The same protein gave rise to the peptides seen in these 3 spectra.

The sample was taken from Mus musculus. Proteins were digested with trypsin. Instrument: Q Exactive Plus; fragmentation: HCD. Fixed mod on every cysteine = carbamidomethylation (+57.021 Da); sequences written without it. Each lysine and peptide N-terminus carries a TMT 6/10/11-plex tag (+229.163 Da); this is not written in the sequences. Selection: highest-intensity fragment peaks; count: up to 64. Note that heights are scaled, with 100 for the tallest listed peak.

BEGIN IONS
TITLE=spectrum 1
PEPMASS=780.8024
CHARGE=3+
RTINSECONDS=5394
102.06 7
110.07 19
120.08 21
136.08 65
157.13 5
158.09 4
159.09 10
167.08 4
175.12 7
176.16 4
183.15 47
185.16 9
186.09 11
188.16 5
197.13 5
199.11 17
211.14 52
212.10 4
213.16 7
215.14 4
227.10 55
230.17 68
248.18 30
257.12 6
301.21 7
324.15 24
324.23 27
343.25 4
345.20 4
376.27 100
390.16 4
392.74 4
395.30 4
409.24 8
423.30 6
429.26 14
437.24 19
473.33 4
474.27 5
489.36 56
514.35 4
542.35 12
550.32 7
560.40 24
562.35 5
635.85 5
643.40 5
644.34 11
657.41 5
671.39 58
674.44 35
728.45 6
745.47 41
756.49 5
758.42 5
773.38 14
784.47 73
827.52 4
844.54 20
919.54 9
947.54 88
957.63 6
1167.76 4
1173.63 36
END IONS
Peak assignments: 376.27 = y1; 489.36 = y2; 560.40 = y3; 674.44 = y4; 745.47 = y5; 844.54 = y6; 957.63 = y7; 1167.76 = y9; 301.21 = b1; 429.26 = b2; 542.35 = b3; 671.39 = b4; 784.47 = b5; 947.54 = b6; 1173.63 = b8; 657.41 = y4-NH3; 728.45 = y5-NH3; 827.52 = y6-NH3; 514.35 = a3; 643.40 = a4; 919.54 = a6; 158.09 = internal AN-CO; 183.15 = internal PL-CO; 185.16 = internal LV-CO; 186.09 = internal AN; 199.11 = internal PE-CO; 211.14 = internal PL; 213.16 = internal LV; 227.10 = internal PE; 257.12 = internal ANA; 324.15 = internal PEP; 324.23 = internal PLL; 390.16 = internal YPE; 423.30 = internal PLLV; 437.24 = internal PEPL; 550.32 = internal PEPLL; 102.06 = imm(E); 136.08 = imm(Y); 230.17 = whole tag
Top hit: AQLELYPEPLLVANAIK (99%)

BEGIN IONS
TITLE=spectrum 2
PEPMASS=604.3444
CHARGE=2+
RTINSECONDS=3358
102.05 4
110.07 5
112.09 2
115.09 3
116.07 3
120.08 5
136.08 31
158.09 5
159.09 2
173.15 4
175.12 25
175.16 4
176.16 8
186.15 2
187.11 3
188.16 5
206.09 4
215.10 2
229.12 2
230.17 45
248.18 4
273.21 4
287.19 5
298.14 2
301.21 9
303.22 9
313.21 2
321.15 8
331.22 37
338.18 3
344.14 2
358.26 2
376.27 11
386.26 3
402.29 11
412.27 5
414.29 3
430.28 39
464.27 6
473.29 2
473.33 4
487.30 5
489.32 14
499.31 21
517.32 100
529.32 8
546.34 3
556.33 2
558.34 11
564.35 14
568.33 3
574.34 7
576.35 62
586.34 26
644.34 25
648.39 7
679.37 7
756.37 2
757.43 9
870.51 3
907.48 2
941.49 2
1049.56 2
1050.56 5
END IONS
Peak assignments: 175.12 = y1; 338.18 = y2; 564.35 = y4; 679.37 = y5; 907.48 = y7; 301.21 = b1; 414.29 = b2; 529.32 = b3; 644.34 = b4; 757.43 = b5; 870.51 = b6; 158.09 = y1-NH3; 321.15 = y2-NH3; 273.21 = a1; 344.14 = internal LDD; 112.09 = imm(R-NH3); 136.08 = imm(Y); 230.17 = whole tag
Top hit: ALDDIIYR (99%)

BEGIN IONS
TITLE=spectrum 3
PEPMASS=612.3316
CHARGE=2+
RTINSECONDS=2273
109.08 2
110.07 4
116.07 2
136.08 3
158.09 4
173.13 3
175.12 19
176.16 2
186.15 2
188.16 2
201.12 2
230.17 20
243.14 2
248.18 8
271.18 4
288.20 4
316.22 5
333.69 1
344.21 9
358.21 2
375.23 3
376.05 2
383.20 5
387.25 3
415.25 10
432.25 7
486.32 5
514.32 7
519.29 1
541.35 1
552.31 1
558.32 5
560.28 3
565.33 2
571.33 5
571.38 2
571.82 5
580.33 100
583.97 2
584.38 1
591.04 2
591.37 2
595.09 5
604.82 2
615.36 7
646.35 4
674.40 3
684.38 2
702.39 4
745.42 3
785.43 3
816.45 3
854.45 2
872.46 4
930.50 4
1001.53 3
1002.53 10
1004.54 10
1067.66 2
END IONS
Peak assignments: 175.12 = y1; 288.20 = y2; 375.23 = y3; 344.21 = b1; 415.25 = b2; 514.32 = b3; 615.36 = b4; 702.39 = b5; 158.09 = y1-NH3; 271.18 = y2-NH3; 358.21 = y3-NH3; 646.35 = y6-CH4SO; 745.42 = y7-CH4SO; 816.45 = y8-CH4SO; 684.38 = b5-H2O; 785.43 = b6-CH4SO; 872.46 = b7-CH4SO; 316.22 = a1; 387.25 = a2; 486.32 = a3; 674.40 = a5; 580.33 = precursor-CH4SO++; 230.17 = whole tag
Top hit: NAVTSM(+15.99)SIR (99%)

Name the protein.
Hyccin (Hycc1, Q6P9N1).

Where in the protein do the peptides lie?
ALDDIIYR (259-266), AQLELYPEPLLVANAIK (267-283), NAVTSMSIR (315-323).

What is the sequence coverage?
Coverage 7% (34/521 residues).